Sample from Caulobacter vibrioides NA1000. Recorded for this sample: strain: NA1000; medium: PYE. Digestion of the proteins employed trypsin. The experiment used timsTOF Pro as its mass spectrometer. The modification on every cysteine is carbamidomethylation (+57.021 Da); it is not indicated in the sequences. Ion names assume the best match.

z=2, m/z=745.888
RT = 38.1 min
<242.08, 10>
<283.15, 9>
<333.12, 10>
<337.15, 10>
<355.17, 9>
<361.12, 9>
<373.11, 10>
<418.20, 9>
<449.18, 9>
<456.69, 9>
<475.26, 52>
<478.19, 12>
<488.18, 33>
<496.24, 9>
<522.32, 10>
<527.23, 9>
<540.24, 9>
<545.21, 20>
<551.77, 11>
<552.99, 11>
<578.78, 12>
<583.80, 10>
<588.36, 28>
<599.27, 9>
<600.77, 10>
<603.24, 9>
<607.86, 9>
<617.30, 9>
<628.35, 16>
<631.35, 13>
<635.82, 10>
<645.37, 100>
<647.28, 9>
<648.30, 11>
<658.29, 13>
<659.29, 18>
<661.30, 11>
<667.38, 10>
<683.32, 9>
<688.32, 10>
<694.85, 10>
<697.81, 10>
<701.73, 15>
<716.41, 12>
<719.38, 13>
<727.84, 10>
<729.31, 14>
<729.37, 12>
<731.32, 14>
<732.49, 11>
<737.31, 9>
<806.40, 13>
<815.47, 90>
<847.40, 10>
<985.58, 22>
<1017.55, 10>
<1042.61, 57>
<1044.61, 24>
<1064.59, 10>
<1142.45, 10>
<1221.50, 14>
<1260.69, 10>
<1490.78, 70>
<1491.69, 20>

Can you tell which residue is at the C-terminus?
Arginine, symbol R.

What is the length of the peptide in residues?
Length: 15 residues.

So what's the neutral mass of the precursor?
That works out to 1489.761 Da: (m/z − 1.00728) × 2.

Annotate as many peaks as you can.
y4 = 475.26 | y5 +L = 588.36 | y6 +G = 645.37 | y8 +AV = 815.47 | y10 +GL = 985.58 | y11 +G = 1042.61 | y13 +SM = 1260.69 | b4 = 449.18 | b5-H2O = 488.18 | b6-H2O = 545.21 | b7-H2O = 658.29

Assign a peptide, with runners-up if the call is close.
ETSMGGLAVGLSVNR
Confidence: confident

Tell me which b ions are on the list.
b4.

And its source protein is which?
L-serine dehydratase (CCNA_03206, A0A0H3CB11), residues 445 to 459.

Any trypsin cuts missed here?
No.